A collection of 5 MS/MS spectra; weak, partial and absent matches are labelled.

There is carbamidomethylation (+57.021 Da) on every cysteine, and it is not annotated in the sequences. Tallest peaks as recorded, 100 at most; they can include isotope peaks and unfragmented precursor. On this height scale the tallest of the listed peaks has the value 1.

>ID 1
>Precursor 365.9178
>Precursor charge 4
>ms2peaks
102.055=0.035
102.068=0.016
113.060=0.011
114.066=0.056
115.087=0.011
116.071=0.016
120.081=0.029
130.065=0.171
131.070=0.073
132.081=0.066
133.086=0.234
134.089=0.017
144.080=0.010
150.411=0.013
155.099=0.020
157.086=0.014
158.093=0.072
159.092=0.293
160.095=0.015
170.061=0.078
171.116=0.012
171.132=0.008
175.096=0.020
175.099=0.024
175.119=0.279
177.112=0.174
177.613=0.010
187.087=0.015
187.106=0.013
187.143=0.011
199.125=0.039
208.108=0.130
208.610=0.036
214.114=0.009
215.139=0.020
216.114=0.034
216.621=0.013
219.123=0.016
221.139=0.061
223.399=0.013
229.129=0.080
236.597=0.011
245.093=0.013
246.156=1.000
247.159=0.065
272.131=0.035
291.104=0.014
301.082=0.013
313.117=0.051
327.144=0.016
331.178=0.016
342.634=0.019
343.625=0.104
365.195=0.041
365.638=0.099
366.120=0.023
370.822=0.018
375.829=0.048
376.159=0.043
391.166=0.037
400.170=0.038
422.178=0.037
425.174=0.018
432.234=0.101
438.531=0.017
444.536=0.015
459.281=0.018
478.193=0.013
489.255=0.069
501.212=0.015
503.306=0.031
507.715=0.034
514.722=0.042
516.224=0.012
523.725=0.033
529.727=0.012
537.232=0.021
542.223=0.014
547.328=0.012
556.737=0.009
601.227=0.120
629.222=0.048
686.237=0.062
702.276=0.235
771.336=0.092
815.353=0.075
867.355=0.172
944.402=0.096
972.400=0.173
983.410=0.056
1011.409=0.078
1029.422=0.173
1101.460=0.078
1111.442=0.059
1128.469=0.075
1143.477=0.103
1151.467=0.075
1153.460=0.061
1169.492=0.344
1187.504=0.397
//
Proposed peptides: {"NSFIETLEGWAR, carrying a calcium ion in place of two protons (+37.947 Da) at an undetermined site": 0.40, "other": 0.60}
Fragment ions: y_2 at 246.156, imm W at 159.092, y_1 at 175.119, b_8 at 972.400, b_9 at 1029.422, y_3-NH3²⁺ at 208.108, a_5 at 601.227, y_3 at 432.234, a_8 at 944.402, y_2-NH3 at 229.129, b_9-H2O at 1011.409, y_1-NH3 at 158.093, y_4 at 489.255, y_2+i at 247.159, b_5 at 629.222, y_3-NH3²⁺+i at 208.610, imm E at 102.055, imm F at 120.081, imm W+i at 160.095, y_3²⁺ at 216.621

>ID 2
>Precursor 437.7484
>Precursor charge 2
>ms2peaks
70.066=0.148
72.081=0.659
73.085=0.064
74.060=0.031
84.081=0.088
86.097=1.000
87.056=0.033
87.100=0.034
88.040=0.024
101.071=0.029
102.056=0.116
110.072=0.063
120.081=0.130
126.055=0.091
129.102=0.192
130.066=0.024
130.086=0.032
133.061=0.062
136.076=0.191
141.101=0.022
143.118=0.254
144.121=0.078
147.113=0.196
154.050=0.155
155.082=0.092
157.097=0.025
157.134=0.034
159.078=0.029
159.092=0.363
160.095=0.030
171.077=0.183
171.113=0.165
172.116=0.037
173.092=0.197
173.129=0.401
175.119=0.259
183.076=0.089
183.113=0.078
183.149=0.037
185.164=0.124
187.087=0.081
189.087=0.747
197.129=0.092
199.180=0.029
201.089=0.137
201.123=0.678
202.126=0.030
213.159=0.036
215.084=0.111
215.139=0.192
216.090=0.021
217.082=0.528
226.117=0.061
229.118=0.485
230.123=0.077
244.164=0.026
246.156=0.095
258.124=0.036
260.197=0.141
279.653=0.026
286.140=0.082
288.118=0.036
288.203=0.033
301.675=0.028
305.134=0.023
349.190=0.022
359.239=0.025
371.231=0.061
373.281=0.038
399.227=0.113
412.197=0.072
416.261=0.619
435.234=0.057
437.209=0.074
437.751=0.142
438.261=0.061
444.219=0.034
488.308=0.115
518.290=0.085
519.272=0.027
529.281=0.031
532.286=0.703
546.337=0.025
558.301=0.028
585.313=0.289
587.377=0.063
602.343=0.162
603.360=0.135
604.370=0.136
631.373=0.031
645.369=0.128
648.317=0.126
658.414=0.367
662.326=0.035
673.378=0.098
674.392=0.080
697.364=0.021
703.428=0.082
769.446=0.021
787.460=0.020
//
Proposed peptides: {"SEAVDILK": 0.95}
Fragment ions: imm L/I at 86.097, a_2 at 189.087, imm V at 72.081, b_2 at 217.082, y_6 at 658.414, y_1 at 147.113, y_1-H2O at 129.102, prec²⁺ at 437.751, y_2 at 260.197, imm E at 102.056, y_4 at 488.308, int(AVDI) at 399.227, imm K-NH3 at 84.081, int(AVD) at 286.140, imm V+i at 73.085, y_5 at 587.377, y_3 at 373.281, b_3 at 288.118, imm L/I+i at 87.100, y_1-NH3 at 130.086, imm D at 88.040, y_7-H2O at 769.446, y_7 at 787.460

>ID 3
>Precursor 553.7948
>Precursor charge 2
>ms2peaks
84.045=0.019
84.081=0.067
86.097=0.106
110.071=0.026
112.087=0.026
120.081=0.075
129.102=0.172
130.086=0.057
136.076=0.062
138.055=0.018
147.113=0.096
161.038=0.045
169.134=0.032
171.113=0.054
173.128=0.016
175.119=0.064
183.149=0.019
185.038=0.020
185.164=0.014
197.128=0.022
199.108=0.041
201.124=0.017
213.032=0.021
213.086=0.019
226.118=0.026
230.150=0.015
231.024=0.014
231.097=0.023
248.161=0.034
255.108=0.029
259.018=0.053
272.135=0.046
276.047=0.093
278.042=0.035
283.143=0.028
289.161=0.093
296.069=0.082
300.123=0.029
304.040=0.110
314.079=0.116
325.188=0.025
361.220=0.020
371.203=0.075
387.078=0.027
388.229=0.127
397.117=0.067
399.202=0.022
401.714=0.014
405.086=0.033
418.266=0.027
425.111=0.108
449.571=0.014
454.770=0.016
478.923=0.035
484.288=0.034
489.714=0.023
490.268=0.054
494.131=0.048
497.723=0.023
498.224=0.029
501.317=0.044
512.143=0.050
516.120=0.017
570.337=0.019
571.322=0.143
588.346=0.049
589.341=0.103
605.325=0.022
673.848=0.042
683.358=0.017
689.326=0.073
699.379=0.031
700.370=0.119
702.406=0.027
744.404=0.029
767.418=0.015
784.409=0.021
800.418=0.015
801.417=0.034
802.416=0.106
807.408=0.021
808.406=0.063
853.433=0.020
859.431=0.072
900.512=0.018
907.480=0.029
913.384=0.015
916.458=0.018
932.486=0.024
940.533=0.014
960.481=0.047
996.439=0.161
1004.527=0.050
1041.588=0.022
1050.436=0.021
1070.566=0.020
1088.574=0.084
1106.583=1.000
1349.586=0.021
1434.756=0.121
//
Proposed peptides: unassigned

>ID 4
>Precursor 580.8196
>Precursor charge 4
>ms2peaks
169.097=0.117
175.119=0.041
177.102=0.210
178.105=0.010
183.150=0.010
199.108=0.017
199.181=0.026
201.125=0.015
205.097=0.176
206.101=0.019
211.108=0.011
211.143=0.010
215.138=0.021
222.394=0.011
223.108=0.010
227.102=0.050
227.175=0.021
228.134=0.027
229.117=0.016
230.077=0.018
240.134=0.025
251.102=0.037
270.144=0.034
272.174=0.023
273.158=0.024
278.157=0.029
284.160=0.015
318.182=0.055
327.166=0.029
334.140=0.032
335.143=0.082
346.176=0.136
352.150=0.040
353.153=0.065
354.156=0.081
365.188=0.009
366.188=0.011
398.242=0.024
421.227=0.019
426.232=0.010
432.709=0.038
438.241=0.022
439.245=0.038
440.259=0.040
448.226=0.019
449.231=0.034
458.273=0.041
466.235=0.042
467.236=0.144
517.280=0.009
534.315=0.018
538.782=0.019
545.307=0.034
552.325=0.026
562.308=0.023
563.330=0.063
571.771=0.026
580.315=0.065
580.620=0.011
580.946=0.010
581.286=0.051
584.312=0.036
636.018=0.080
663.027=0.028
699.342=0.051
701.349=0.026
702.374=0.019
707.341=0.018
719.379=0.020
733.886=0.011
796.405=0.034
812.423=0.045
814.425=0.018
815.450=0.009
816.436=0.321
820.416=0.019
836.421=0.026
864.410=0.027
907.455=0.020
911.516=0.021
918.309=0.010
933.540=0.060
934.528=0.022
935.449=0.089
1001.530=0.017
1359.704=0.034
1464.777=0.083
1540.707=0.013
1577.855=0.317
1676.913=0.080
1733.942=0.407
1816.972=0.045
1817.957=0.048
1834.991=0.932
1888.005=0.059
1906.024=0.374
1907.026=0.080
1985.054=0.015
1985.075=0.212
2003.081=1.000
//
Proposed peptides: {"GFLPATGVLN(-nh3)HYRPVAVSPSVR": 0.70, "other": 0.30}
Fragment ions: y_19 at 2003.081, y_17 at 1834.991, y_16 at 1733.942, y_18 at 1906.024, y_14 at 1577.855, y_19-H2O at 1985.075, a_2 at 177.102, b_2 at 205.097, int(PA) at 169.097, y_13 at 1464.777, b_16 at 1676.913, y_18³⁺ at 636.018, y_18+i at 1907.026, y_18-H2O at 1888.005, b_3 at 318.182, y_17-H2O at 1816.972, y_4 at 458.273, y_1 at 175.119, y_4-H2O at 440.259, y_5 at 545.307, int(PAT) at 270.144, int(PATG) at 327.166, y_5²⁺ at 273.158, b_2+i at 206.101, y_10²⁺ at 534.315, int(VSP) at 284.160, int(LN(-nh3)) at 211.108, a_2+i at 178.105, int(LP) at 211.143, int(LP-CO) at 183.150, int(PATGV) at 426.232

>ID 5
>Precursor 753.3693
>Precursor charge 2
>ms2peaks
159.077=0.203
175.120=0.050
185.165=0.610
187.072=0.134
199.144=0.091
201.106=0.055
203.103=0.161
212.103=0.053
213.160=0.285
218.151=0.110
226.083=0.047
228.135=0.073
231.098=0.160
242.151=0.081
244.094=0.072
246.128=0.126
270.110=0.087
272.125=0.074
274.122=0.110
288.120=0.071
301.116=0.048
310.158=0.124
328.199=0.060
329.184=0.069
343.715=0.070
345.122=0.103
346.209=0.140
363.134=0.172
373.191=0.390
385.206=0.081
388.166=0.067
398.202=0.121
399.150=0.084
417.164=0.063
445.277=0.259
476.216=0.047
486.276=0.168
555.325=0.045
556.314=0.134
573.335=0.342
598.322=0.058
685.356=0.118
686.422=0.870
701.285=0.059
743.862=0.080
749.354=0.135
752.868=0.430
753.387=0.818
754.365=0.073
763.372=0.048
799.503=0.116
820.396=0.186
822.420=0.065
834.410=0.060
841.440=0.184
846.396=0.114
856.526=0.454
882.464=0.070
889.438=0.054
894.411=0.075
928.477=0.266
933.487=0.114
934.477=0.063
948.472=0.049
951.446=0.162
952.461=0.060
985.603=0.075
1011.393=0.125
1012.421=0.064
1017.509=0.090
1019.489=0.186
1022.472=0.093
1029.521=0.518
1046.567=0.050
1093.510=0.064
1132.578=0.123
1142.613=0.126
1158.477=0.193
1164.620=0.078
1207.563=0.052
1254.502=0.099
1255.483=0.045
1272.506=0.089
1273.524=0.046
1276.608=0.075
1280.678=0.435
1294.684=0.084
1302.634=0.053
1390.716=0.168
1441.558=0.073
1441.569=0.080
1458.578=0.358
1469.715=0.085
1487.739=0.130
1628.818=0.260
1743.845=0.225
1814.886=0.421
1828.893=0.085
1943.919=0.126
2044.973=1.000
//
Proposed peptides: {"TTCITSGVSSIHLE isolated at M+1": 0.99}
Fragment ions: y_10 at 1029.521, prec²⁺ at 752.868, y_9 at 928.477, b_8 at 820.396, y_8 at 841.440, b_3 at 363.134, b_2 at 203.103, y_11 at 1142.613, y_3 at 398.202, y_6 at 685.356, b_3-H2O at 345.122, prec-H2O²⁺ at 743.862, y_5 at 598.322, y_12 at 1302.634, b_4 at 476.216

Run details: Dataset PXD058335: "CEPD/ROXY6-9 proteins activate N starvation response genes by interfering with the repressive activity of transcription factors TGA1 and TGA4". Taxon: Arabidopsis thaliana. Roots labeled with 150 µM biotin for 1 h; streptavidin bead enrichment of biotinylated proteins, SDS-PAGE in-gel trypsin digest, C18 StageTip cleanup; nanoLC-MS/MS on Q Exactive HF, DDA top10 HCD. Enzyme: trypsin. Instrument | Q Exactive HF. The software merged each recognised isotope cluster into one peak at charge 1.